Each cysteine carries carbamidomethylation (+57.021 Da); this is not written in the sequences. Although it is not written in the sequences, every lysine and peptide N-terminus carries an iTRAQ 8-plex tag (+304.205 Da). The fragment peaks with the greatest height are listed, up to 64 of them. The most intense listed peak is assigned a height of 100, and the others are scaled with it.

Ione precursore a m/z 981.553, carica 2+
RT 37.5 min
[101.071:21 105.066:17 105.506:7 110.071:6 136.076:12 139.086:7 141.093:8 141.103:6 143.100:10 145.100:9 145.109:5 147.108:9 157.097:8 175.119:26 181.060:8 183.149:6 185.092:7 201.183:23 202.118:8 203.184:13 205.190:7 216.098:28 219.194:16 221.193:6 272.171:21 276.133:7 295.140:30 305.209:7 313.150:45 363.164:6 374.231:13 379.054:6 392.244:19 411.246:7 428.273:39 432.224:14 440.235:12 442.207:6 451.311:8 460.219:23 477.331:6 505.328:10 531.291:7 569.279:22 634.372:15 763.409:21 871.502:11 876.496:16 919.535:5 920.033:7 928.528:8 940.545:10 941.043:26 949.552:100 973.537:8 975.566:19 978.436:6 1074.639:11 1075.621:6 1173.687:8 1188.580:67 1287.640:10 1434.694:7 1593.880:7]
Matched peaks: 175.119: y1 +R | 272.171: y2 +P | 428.273: y3 +R | 392.244: b1 +S | 505.328: b2 +I | 634.372: b3 +E | 763.409: b4 +E | 876.496: b5 +L | 975.566: b6 +V | 1074.639: b7 +V | 411.246: y3-NH3 | 477.331: a2 | 949.552: precursor-CH4SO++
Candidate sequences: {"SIEELVVVVM[Oxidation]DRPR": "99%"}
Monoisotopic mass: 1961.0923 Da
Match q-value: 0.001
Source protein: D-fructose 1,6-bisphosphatase class 2/sedoheptulose 1,7-bisphosphatase (MAE_30020, B0JKN5)
Location: 165-178
Species: Microcystis aeruginosa
Measured neutral mass: 1961.091 Da

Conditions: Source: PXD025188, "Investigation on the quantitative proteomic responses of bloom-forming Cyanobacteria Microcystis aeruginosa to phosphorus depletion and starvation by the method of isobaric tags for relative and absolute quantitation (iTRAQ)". Sample organism: Microcystis aeruginosa. Recorded for this sample: strain: FACHB-905; material: cells; medium: BG-11 with varied phosphorus; time: 7 days; mixed conditions: phosphorus 5.4 mg/L (2 replicates), 0.054 mg/L (3 replicates), 0 mg/L (3 replicates); fraction: SCX fraction 10. Digestion protease: trypsin. The spectra come from Q Exactive HF, and fragmentation was by HCD.